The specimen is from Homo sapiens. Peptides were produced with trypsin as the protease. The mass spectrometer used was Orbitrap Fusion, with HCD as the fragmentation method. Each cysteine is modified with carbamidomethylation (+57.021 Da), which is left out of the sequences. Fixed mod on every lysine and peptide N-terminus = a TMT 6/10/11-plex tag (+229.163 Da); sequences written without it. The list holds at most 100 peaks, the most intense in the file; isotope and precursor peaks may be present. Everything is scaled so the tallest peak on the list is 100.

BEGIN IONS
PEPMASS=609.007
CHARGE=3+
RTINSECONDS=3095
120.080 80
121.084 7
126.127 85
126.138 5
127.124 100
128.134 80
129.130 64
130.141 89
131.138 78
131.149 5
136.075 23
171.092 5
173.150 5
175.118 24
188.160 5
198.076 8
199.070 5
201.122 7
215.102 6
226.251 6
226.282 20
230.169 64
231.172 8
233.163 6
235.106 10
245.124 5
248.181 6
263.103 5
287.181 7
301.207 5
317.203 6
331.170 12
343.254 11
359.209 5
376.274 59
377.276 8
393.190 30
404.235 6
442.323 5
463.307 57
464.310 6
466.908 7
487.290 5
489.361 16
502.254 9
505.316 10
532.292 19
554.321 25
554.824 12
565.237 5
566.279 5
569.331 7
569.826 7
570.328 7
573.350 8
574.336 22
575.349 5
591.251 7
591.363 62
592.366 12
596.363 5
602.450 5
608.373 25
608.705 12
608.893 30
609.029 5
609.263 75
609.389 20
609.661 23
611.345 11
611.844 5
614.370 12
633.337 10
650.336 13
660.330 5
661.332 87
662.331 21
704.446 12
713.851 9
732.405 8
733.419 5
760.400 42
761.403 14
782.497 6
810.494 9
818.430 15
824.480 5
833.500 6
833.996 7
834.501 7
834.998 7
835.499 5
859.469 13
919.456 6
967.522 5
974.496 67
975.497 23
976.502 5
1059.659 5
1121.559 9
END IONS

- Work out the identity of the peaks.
    376.274 y1 +K
  463.307 y2 +S
  591.363 y3 +Q
  704.446 y4 +I
  317.203 b1 +S
  404.235 b2 +S
  532.292 b3 +Q
  661.332 b4 +E
  760.400 b5 +V
  859.469 b6 +V
  974.496 b7 +D
  1121.559 b8 +F
  573.350 y3-18
  574.336 y3-17
  287.181 y3-18^2+
  833.500 y5-18
  633.337 a4
  732.405 a5
  215.102 int(VD)
  235.106 int(DF-28)
  263.103 int(DF)
  120.080 Imm-F
  230.169 tag ion
  126.127 reporter ion
  127.124 reporter ion
  128.134 reporter ion
  129.130 reporter ion
  130.141 reporter ion
  131.138 reporter ion
  131.149 reporter ion
  121.084 Imm-F M+1
  231.172 tag ion M+1
  377.276 y1 M+1
  464.310 y2 M+1
  592.366 y3 M+1
  662.331 b4 M+1
  761.403 b5 M+1
  975.497 b7 M+1
  976.502 b7 M+2

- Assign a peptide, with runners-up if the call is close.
  1. SSQEVVDFIQSK [firm]

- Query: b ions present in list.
  b1, b2, b3, b4, b5, b6, b7 and b8.

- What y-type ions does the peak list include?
  y1, y2, y3 and y4.

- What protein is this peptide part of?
  Protein phosphatase 1G (PPM1G, O15355), residues 448 to 459.

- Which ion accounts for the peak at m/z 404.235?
  The signal at m/z 404.235 is annotated b2: the first 2 residues (SS), charge 1+.